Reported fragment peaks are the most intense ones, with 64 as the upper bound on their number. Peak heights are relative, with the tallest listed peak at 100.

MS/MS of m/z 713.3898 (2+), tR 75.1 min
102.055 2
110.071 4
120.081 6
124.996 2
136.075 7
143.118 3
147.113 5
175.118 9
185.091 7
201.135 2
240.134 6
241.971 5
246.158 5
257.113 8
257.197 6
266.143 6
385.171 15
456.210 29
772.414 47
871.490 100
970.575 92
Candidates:
  [Formyl]-VEQAVVEQLGVAR	85%
Formula: C61H104N18O21
Matched intensity: 71%
Backbone bonds with an ion: 6 of 12
Precursor neutral mass: 1424.765 Da
Ions assigned: 175.118 = y1 | 246.158 = y2 | 871.490 = y8 | 970.575 = y9 | 257.113 = b2 | 385.171 = b3 | 456.210 = b4 | 102.055 = immonium E

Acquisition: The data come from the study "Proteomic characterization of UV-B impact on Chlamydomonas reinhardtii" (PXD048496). Source organism: Chlamydomonas reinhardtii. Conditions of this sample: material: cells, membrane-enriched pellet; treatment: UV-B; time: 16 h; medium: High Salt Medium. Proteins were subjected to digestion with trypsin. MS instrument: Q Exactive HF.